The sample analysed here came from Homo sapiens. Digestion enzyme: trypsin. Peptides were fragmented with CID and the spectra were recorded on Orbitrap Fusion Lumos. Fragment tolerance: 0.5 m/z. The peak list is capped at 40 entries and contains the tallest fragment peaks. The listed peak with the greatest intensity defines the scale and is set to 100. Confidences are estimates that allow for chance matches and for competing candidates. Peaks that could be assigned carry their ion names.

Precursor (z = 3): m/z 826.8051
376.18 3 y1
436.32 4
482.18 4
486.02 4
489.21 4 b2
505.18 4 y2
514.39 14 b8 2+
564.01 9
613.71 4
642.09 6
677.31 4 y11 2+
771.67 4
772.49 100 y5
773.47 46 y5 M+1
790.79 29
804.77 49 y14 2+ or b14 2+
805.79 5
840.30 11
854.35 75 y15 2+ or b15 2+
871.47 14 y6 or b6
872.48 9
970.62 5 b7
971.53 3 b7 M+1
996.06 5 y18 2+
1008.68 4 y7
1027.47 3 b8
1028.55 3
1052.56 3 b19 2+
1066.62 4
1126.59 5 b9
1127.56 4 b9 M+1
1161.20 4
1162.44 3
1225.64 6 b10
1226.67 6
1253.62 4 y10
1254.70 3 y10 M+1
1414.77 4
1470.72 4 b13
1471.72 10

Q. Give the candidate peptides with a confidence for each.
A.
- [TMT6plex]-C[Carbamidomethyl]VPSVVVGVVGMGHVPGIEK[TMT6plex], probability 0.99